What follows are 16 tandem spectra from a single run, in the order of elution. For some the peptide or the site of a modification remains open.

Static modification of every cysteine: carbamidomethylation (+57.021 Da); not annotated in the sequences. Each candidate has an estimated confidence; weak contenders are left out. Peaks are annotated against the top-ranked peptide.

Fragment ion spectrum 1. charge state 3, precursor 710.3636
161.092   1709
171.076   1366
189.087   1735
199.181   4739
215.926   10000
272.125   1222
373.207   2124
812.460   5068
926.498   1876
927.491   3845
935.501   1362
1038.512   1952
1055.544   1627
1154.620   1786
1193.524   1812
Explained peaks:
a2 161.092
b2-H2O 171.076
b2 189.087
b3-H2O 272.125
y8 812.460
y9 927.491
y10-NH3 1038.512
y10 1055.544
y11 1154.620
ID: STTSAQNTALVQN[+0.9840]GGSLTLHK
Estimated confidence: high
Could also be: none

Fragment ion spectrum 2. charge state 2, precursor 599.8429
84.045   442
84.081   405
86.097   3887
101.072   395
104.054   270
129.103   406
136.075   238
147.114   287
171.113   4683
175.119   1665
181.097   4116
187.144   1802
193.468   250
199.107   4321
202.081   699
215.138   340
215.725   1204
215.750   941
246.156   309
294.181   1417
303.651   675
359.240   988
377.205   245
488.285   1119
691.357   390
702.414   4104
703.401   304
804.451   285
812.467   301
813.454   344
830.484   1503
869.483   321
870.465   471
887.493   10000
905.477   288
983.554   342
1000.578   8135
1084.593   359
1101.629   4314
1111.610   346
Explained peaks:
imm E-H2O 84.045
imm L/I 86.097
imm Q 101.072
a2 171.113
y1 175.119
b2-H2O 181.097
int TL-CO 187.144
b2 199.107
int TL 215.138
y2 246.156
b3-H2O 294.181
y3 359.240
y4 488.285
y6 702.414
y7-H2O 812.467
y7-NH3 813.454
y8-H2O 869.483
y8-NH3 870.465
y8 887.493
y9-NH3 983.554
y9 1000.578
y10-NH3 1084.593
y10 1101.629
ID: PTLGQTIEIAR
Estimated confidence: very high
Could also be: none

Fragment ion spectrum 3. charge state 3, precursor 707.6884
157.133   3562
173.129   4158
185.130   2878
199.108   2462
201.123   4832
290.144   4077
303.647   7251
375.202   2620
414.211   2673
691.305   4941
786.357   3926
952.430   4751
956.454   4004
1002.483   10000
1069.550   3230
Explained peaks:
y3 375.202
b3 414.211
b6 786.357
y8 952.430
b8 956.454
b9 1069.550
ID: HIYPM[+15.9949]QIGLVYDAVENNK isolated at M+1
Estimated confidence: high
Could also be: none

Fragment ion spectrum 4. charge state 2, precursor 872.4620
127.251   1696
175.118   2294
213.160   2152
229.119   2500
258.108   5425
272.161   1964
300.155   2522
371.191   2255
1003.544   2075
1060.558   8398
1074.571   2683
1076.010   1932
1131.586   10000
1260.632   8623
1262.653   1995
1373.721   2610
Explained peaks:
y1 175.118
b2 229.119
int DAA 258.108
a3 272.161
b3 300.155
b4 371.191
y9 1060.558
y10 1131.586
y11 1260.632
y12 1373.721
ID: LDAALEASQN[+0.9840]ELSLIR
Estimated confidence: low
Could also be: LDAALEASQ[+0.9840]NELSLIR (very low)
Positional isomers that this scan does not fully resolve.

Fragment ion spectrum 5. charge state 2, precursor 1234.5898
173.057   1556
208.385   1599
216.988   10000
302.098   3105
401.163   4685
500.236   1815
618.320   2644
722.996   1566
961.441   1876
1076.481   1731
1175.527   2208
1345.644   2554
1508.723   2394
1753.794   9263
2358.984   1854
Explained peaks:
b2 173.057
b3 302.098
b4 401.163
b5 500.236
y5 618.320
y8 961.441
y9 1076.481
b12-H2O 1175.527
y12 1345.644
y13 1508.723
y16 1753.794
ID: GDEVVTIGGMYAVVDEVDNDNKK isolated at M+1
Estimated confidence: high
Could also be: none

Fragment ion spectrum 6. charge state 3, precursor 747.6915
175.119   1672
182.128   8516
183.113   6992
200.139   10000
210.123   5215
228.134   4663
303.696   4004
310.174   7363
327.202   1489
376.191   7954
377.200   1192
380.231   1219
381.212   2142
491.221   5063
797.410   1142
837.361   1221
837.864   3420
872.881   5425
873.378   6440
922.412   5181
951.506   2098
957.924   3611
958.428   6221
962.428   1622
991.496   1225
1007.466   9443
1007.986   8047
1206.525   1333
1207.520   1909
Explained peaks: nothing assigned
ID: none found

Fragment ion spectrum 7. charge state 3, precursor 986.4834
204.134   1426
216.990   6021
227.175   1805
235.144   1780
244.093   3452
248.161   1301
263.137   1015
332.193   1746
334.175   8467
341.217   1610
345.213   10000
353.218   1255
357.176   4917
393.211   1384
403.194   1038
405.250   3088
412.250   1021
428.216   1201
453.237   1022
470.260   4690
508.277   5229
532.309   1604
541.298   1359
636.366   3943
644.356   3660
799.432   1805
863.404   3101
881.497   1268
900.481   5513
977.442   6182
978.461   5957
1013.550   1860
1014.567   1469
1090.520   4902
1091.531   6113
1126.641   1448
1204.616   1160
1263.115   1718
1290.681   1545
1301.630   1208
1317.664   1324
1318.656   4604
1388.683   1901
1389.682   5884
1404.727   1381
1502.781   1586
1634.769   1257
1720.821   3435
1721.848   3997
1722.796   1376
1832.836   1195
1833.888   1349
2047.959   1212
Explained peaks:
y2 248.161
b3 334.175
y3 345.213
int TYK 393.211
y4 508.277
y5 636.366
y6 799.432
y7 900.481
y8 1013.550
b10-NH3 1091.531
y9 1126.641
y21++ 1263.115
y11 1404.727
y13 1634.769
y14 1721.848
y15-NH3 1832.836
ID: LGYVSLEFAQQSN[+0.9840]DDYLLTYKYPTK
Estimated confidence: low
Could also be: LGYVSLEFAQQ[+0.9840]SNDDYLLTYKYPTK (very low); LGYVSLEFAQ[+0.9840]QSNDDYLLTYKYPTK (very low)
Positional isomers that this scan does not fully resolve.

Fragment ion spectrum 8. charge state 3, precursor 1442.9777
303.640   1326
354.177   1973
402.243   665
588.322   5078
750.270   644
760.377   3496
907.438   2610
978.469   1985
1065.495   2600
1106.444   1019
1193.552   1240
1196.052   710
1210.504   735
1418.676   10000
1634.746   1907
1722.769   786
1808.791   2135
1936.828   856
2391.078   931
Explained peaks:
int PQQ 354.177
y3 402.243
y4 588.322
b6-NH3 750.270
y6 760.377
y7 907.438
y8 978.469
y9 1065.495
b9-NH3 1106.444
y10 1193.552
y21++ 1196.052
b10 1210.504
y12 1418.676
y14 1634.746
y16 1808.791
y21 2391.078
ID: QNFDFDLNESPEMPAAEPQQTQSSSEPQQSAFGDWNLR isolated at M+1
Estimated confidence: high
Could also be: none

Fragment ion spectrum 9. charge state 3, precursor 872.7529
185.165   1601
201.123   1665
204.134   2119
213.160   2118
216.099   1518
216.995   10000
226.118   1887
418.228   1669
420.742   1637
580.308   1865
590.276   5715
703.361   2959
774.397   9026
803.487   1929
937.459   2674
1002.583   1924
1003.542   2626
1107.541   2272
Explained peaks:
y2 204.134
int NT 216.099
y4 418.228
y6 590.276
y7 703.361
y8 774.397
y9 937.459
ID: GFIATDAFENTNVEGLYALGDVN[+0.9840]GK
Estimated confidence: high
Could also be: none

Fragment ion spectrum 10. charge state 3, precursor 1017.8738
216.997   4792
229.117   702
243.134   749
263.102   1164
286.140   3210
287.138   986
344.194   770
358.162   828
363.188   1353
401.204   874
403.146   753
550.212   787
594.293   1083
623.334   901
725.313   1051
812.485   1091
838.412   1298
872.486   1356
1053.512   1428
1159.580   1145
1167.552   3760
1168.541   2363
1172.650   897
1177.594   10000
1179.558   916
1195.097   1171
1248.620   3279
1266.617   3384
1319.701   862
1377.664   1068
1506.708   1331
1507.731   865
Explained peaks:
y3 363.188
y5 623.334
y7 838.412
b8 872.486
y9 1053.512
b11 1159.580
y10 1167.552
y11-H2O 1248.620
y11 1266.617
ID: MKSEIIAVGTEILTGQIVNTNSQFLSEK isolated at M+1
Estimated confidence: high
Could also be: none

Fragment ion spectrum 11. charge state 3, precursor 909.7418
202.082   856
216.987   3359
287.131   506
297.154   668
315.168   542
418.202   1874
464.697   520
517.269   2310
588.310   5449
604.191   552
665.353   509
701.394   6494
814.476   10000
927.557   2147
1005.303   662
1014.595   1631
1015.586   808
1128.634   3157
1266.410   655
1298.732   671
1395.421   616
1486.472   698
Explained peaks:
int NS 202.082
y2-NH3 287.131
int INS-H2O 297.154
int INS 315.168
y3 418.202
y4 517.269
y5 588.310
b6 604.191
y6 701.394
y7 814.476
y8 927.557
b10 1005.303
y9 1014.595
y10 1128.634
b12 1266.410
y12 1298.732
b14 1486.472
ID: SGDDNN[+0.9840]GDNDNFYGINSILLAVNER
Estimated confidence: moderate
Could also be: SGDDN[+0.9840]NGDNDNFYGINSILLAVNER (very low); SGDDNNGDN[+0.9840]DNFYGINSILLAVNER (very low)
Positional isomers that this scan does not fully resolve.

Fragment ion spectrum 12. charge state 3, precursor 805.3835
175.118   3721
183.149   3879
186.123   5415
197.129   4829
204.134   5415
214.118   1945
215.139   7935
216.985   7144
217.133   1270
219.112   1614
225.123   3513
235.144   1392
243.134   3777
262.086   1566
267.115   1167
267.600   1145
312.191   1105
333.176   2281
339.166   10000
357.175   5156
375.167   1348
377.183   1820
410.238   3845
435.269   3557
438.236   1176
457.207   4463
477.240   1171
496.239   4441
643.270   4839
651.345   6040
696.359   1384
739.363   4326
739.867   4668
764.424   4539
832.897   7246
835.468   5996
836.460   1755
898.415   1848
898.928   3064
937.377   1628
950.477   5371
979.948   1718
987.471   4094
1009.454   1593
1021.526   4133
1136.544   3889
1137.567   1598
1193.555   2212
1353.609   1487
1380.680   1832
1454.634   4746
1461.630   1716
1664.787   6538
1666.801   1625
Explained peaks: nothing assigned
ID: unassigned

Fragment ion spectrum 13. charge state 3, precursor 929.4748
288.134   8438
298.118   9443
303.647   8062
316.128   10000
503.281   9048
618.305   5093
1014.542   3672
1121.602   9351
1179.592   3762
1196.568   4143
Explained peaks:
a2 288.134
b2-H2O 298.118
b2 316.128
y4 503.281
y5 618.305
y17++ 1014.542
y20++ 1179.592
ID: EWINTDLTDLGQIRDWLVN[+0.9840]NIEK
Estimated confidence: low
Could also be: none

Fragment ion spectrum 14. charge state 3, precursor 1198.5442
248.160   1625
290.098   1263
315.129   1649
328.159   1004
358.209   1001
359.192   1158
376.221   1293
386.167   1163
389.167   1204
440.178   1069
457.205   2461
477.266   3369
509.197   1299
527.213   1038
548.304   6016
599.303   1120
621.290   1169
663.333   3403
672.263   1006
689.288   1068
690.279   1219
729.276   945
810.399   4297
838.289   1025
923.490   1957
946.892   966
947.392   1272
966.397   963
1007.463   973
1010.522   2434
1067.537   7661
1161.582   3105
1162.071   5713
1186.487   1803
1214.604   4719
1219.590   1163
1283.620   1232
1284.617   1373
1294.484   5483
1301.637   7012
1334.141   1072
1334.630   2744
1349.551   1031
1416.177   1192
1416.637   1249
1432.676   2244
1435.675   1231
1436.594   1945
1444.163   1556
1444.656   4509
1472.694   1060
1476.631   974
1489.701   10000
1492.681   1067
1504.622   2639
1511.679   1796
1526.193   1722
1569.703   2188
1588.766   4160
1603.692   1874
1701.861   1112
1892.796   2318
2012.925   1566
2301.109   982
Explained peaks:
y2 248.160
int SSD 290.098
int ANE 315.129
b4 328.159
y3-H2O 358.209
y3-NH3 359.192
y3 376.221
int AANE 386.167
int VSSD 389.167
b5-NH3 440.178
b5 457.205
y4 477.266
b6-NH3 527.213
y5 548.304
int PIVSSD 599.303
y6 663.333
b7-H2O 689.288
b7-NH3 690.279
y7 810.399
y8 923.490
y9 1010.522
y10 1067.537
y11 1214.604
y24++ 1283.620
y12-NH3 1284.617
b12 1294.484
y12 1301.637
y25++ 1334.141
y13 1432.676
y27-NH3++ 1435.675
y27++ 1444.163
y27++ isotope 1444.656
a14 1476.631
y14 1489.701
b14 1504.622
y15 1588.766
b15 1603.692
y16 1701.861
b18 1892.796
ID: AAANESYGYTEDPIVSSDIVGMSFGSLFDATQTK and a sodium ion in place of a proton (+21.982 Da), position not fixed by the fragments
Estimated confidence: high
Could also be: none

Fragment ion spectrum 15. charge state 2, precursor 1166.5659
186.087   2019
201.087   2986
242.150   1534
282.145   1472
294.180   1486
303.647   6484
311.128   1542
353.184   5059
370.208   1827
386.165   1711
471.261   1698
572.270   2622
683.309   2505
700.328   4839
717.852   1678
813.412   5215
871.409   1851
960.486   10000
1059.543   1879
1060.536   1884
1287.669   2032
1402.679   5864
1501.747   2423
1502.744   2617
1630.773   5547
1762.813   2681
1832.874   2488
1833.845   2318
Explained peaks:
int QG 186.087
b2 201.087
int IQ 242.150
y2 294.180
int QGLA 370.208
b4 386.165
y4 572.270
b7-H2O 683.309
y5 700.328
y6 813.412
y7 960.486
y8 1059.543
y10 1287.669
y11 1402.679
y12 1501.747
y12 isotope 1502.744
y13 1630.773
y15 1832.874
ID: AEQGLAMEVDDLVFIQDYFK isolated at M+1
Estimated confidence: very high
Could also be: none

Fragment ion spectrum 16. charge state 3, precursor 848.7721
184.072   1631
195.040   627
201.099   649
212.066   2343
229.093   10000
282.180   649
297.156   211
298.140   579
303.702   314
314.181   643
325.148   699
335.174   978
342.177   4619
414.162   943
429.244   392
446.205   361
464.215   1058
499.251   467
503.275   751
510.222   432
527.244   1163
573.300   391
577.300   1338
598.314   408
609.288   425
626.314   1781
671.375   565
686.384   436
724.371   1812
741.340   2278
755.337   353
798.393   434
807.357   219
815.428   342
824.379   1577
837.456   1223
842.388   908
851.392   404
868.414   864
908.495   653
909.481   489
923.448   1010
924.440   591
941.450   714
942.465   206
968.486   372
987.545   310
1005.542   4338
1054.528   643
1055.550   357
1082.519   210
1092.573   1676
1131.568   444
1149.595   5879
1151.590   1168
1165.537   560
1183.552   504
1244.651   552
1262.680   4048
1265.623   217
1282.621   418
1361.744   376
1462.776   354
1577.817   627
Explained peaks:
a2 201.099
b2-NH3 212.066
b2 229.093
int PAL 282.180
a3 314.181
b3-NH3 325.148
y3 335.174
b3 342.177
int PSN[+0.9840]N 414.162
y4-H2O 446.205
y4 464.215
y9++ 503.275
int PSN[+0.9840]NL 527.244
y5 577.300
int PSN[+0.9840]NLV 626.314
int PALFLE 671.375
y6 724.371
b7 755.337
y7 837.456
b8-NH3 851.392
b8 868.414
y8 908.495
y9-H2O 987.545
y9 1005.542
b10 1082.519
y10 1092.573
y11-H2O 1131.568
y11 1149.595
b11-H2O 1165.537
b11 1183.552
y12-H2O 1244.651
y12 1262.680
b12 1282.621
y13 1361.744
y14 1462.776
y15 1577.817
ID: NNIPSN[+0.9840]NLVDTVIGSPALFLEGMK
Estimated confidence: low
Could also be: NNIPSNN[+0.9840]LVDTVIGSPALFLEGMK (very low)
Positional isomers that this scan does not fully resolve.

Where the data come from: Source organism: Streptococcus mutans serotype C. Streptococcus mutans wild type and deletion mutants of sortase A and the 4'-phosphopantetheinyl transferase Sfp were compared. These runs are the proteomes of cytoplasmic membrane preparations from each strain. The design tests how the gene deletions change the membrane proteome. Recorded for this sample: material: cytoplasmic membrane; medium: Terleckyj defined medium; genotype: sfp deletion. enzyme=trypsin. Acquisition instrument: Q Exactive HF.